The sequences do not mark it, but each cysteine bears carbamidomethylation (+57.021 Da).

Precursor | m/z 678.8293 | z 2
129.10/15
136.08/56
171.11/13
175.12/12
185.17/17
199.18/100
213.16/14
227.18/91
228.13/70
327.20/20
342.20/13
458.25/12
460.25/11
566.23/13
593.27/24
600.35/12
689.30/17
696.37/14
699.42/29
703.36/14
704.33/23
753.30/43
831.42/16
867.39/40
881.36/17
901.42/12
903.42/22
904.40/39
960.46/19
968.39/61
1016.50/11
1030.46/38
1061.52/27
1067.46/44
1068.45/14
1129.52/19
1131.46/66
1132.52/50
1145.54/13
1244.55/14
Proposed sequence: INVYYN[Deamidated]EAAGNK
Chance of being right: 80%
Next best: other (20%)
Peak assignments: 228.13 b2 | 136.08 imm(Y) | 867.39 y8 | 1030.46 y9 | 704.33 y7 | 327.20 b3 | 1129.52 y10 | 129.10 y1-H2O | 460.25 y5

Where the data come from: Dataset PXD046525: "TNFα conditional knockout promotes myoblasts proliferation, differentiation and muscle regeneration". The sample is from Mus musculus. Sample details: material: primary myoblasts; genotype: floxed control (Tnf flox); time: 2 days differentiation; extract: nuclear protein fraction. Proteins were digested with trypsin. Instrument and fragmentation method: Orbitrap Exploris 480, HCD.